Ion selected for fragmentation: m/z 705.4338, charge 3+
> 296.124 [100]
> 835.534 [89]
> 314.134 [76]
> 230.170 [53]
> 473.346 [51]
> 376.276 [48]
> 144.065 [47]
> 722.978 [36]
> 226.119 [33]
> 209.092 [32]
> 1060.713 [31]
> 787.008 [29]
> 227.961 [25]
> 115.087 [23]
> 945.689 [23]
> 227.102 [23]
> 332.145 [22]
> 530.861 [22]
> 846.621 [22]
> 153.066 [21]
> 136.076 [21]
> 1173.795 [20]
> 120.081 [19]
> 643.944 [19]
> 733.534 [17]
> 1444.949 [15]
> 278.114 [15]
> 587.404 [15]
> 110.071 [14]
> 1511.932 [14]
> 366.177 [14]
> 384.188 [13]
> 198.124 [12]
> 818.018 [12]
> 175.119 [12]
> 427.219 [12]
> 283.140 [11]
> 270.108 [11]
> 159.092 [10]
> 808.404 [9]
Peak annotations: 835.534 [y11++] | 314.134 [b3-H2O] | 230.170 [tag ion] | 473.346 [y4++] | 376.276 [y1] | 144.065 [b1] | 722.978 [y9++] | 226.119 [internal-PQ] | 1060.713 [y5] | 787.008 [y10++] | 945.689 [y4] | 227.102 [b2-H2O] | 332.145 [b3] | 530.861 [y5++] | 846.621 [y3] | 1173.795 [y6] | 643.944 [y7++] | 733.534 [y2] | 1444.949 [y9] | 587.404 [y6++] | 384.188 [internal-PQGT] | 198.124 [internal-PQ-CO] | 427.219 [b4-H2O] | 283.140 [internal-PQG]
First choice: (+42.01)-TTSIPQGTLLDVLK(+229.16)K(+229.16) (very high, 99%)
Modified residues: acetylation on the N-terminus, a TMT 6/10/11-plex tag on K14 and a TMT 6/10/11-plex tag on K15; Chemical formula: C90[13C]8H170N20[15N]2O28; Calculated monoisotopic mass: 2113.2764 Da; Bond coverage: 12 of 14; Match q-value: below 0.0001

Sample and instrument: Derived from Drosophila melanogaster. The sample: material: embryos; time: 18-24 h after egg laying; extract: anti-HA immunoprecipitation; mixed conditions: BRWD3-HA IP and Oregon-R control IP, 3 replicates each. Digested with trypsin. Fragmentation: HCD; instrument: Orbitrap Fusion.